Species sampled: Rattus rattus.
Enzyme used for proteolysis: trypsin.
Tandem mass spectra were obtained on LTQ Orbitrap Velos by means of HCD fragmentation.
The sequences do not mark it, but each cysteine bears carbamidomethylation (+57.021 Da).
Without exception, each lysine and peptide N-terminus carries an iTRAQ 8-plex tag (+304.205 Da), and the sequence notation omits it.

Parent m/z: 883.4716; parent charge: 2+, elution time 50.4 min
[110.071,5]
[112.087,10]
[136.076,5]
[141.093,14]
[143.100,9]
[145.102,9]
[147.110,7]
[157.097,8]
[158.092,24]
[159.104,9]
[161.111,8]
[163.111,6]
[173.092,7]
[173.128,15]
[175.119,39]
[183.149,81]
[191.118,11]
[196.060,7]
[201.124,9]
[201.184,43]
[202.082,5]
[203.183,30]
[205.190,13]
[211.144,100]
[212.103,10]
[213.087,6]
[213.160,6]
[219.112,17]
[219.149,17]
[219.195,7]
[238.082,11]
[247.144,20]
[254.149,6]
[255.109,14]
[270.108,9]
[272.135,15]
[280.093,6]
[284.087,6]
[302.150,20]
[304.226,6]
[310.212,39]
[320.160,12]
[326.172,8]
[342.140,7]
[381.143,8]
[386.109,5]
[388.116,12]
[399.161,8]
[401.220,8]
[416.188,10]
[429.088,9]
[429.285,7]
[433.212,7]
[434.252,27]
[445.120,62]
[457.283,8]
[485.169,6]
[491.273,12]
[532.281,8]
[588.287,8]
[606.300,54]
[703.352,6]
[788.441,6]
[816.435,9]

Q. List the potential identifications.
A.
- EGDPLVFATVGSNR [high]

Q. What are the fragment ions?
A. 175.119 (y1+), 433.212 (y4+), 532.281 (y5+), 434.252 (b1+), 491.273 (b2+), 606.300 (b3+), 703.352 (b4+), 816.435 (b5+), 158.092 (y1-NH3+), 272.135 (y2-NH3+), 416.188 (y4-NH3+), 588.287 (b3-H2O+), 788.441 (a5+), 270.108 (int. GDP), 302.150 (int. FAT-H2O), 310.212 (int. PLV), 320.160 (int. FAT), 326.172 (int. DPL), 457.283 (int. PLVF), 112.087 (imm R-NH3)

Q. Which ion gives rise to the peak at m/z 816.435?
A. m/z 816.435 = b5+; the first 5 residues (EGDPL), charge 1+.

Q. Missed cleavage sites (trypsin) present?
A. None.

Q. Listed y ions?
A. y1, y4 and y5.